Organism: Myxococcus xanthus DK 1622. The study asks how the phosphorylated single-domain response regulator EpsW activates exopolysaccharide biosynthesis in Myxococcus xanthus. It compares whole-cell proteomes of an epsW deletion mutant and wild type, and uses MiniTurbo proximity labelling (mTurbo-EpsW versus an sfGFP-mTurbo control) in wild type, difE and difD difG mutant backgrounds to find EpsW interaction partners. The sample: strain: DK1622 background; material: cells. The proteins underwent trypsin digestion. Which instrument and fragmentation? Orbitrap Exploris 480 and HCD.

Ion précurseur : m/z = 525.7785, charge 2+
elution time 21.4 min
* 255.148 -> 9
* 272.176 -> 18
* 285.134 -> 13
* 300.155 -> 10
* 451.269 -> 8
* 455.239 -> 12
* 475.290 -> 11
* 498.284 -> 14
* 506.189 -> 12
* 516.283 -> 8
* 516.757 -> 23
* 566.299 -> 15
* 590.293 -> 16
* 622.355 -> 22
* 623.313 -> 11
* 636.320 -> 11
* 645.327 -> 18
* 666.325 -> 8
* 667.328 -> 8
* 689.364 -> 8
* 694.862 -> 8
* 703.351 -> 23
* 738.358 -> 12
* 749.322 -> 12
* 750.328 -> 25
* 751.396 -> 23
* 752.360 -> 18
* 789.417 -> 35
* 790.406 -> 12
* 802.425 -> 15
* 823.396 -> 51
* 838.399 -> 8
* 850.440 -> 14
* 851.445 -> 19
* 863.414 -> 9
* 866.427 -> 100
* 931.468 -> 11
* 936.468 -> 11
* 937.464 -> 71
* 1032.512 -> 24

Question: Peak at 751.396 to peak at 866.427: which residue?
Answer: The match is aspartate (D): gap 115.031, residue mass 115.027.

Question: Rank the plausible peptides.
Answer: LADEFNITK, 0.99

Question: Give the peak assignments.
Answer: 300.155: b3, 475.290: y4, 506.189: internal DEFN, 622.355: y5, 751.396: y6, 866.427: y7, 937.464: y8

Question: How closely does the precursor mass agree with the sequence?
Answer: Error +3.0 ppm vs. calculated m/z 525.7769.

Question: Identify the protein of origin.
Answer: Outer membrane lipoprotein carrier protein LolA (lolA, Q1DC93), residues 125 to 133.

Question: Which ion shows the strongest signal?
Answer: m/z 866.427 is assigned as y7, that is, the last 7 residues (DEFNITK), charge 1+.

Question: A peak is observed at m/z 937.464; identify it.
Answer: The identity of the m/z 937.464 peak is y8: the last 8 residues (ADEFNITK), charge 1+.